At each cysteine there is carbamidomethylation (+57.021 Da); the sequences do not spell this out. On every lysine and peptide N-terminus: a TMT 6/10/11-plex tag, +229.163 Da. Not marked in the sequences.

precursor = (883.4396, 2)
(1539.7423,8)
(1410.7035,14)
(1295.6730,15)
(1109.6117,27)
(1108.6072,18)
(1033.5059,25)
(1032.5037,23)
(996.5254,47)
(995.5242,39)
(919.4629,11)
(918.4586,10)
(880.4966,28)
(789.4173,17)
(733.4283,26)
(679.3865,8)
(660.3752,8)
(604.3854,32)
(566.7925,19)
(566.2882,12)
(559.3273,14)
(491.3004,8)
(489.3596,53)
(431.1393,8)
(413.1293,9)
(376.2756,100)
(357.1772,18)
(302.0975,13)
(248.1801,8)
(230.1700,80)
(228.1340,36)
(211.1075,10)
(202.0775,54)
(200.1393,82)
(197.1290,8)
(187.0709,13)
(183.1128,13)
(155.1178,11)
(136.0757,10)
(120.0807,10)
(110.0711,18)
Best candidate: ETVTEENVAEVVSM - 80%
Neutral mass: 1764.865 Da
Annotation:
(1539.7423,8) <n/a>
(1410.7035,14) <n/a>
(1295.6730,15) <n/a>
(1109.6117,27) <n/a>
(1108.6072,18) <n/a>
(1033.5059,25) <b7 13C>
(1032.5037,23) <b7>
(996.5254,47) <n/a>
(995.5242,39) <n/a>
(919.4629,11) <b6 13C>
(918.4586,10) <b6>
(880.4966,28) <n/a>
(789.4173,17) <b5>
(733.4283,26) <n/a>
(679.3865,8) <n/a>
(660.3752,8) <b4>
(604.3854,32) <n/a>
(566.7925,19) <n/a>
(566.2882,12) <n/a>
(559.3273,14) <b3>
(491.3004,8) <n/a>
(489.3596,53) <n/a>
(431.1393,8) <n/a>
(413.1293,9) <n/a>
(376.2756,100) <n/a>
(357.1772,18) <n/a>
(302.0975,13) <n/a>
(248.1801,8) <n/a>
(230.1700,80) <cleaved tag>
(228.1340,36) <n/a>
(211.1075,10) <n/a>
(202.0775,54) <n/a>
(200.1393,82) <n/a>
(197.1290,8) <n/a>
(187.0709,13) <n/a>
(183.1128,13) <n/a>
(155.1178,11) <n/a>
(136.0757,10) <n/a>
(120.0807,10) <n/a>
(110.0711,18) <n/a>

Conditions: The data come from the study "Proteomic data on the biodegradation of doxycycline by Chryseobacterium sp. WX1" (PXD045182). Species: Chryseobacterium sp. P567. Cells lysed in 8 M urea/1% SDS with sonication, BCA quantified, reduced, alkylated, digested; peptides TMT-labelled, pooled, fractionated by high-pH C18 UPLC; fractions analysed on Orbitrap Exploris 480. Recorded for this sample: strain: WX1; material: cells; time: 24 h; medium: doxycycline degradation medium. Enzyme used for proteolysis: trypsin. Recorded with HCD fragmentation (instrument: Orbitrap Exploris 480).